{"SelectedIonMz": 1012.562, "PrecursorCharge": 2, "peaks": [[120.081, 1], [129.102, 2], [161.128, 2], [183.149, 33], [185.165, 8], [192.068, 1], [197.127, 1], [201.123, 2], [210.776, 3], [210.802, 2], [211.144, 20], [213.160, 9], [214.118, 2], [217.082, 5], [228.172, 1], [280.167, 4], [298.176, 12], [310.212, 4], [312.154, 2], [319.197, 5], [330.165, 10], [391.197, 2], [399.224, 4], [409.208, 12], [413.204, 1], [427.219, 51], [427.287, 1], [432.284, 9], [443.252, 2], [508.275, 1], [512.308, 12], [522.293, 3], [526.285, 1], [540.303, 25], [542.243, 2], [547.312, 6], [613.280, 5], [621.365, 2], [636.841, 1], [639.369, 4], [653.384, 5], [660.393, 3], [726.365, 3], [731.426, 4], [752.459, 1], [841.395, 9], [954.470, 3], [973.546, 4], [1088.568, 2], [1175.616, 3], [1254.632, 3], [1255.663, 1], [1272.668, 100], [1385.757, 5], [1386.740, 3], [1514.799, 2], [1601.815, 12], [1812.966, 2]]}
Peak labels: none made
What it could be: unidentified
Observed mass: 2023.109 Da

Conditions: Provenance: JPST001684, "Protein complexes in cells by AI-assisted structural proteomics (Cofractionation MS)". The sample was prepared from Bacillus subtilis subsp. subtilis str. 168. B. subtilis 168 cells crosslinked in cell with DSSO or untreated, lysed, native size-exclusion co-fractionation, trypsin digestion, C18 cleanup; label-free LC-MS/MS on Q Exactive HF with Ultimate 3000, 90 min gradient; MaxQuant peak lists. Conditions of this sample: strain: 168. The peptides come from proteins digested with trypsin.